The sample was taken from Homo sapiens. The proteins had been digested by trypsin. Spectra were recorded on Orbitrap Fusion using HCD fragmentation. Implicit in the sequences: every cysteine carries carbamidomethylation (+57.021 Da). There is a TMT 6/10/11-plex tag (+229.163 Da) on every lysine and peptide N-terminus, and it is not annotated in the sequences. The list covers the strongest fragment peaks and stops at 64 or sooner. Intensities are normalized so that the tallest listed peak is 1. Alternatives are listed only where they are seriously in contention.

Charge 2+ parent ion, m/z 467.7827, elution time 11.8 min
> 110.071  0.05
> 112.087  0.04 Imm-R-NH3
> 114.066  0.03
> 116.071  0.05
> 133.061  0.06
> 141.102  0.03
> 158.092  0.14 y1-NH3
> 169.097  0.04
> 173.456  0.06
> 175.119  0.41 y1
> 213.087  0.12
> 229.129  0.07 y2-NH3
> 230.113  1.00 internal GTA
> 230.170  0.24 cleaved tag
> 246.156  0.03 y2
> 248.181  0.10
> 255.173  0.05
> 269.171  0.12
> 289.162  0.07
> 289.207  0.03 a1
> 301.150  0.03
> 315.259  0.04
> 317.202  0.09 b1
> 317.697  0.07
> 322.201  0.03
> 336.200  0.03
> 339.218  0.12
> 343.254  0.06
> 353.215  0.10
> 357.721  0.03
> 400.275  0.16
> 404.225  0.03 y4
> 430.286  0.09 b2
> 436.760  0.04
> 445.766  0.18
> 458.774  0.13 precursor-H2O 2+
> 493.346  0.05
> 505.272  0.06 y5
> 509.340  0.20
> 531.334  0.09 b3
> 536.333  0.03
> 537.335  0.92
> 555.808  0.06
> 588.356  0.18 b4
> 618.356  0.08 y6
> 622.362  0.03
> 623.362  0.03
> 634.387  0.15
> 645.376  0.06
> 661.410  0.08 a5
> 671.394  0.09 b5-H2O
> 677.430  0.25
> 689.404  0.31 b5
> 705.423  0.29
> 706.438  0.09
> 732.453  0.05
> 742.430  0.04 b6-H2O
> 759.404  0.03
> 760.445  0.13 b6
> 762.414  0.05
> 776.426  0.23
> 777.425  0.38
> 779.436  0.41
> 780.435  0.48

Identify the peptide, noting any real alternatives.
SLTGTAR - secure, 99%

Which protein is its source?
Casein kinase I isoform gamma-1 (CSNK1G1, Q9HCP0), residues 210 to 216; the same sequence is also encoded elsewhere (other genes: 2).

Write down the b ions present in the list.
b1, b2, b3, b4, b5 and b6.

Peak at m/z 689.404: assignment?
m/z: 689.404 | Ion: b5 | Description: the first 5 residues (SLTGT), charge 1+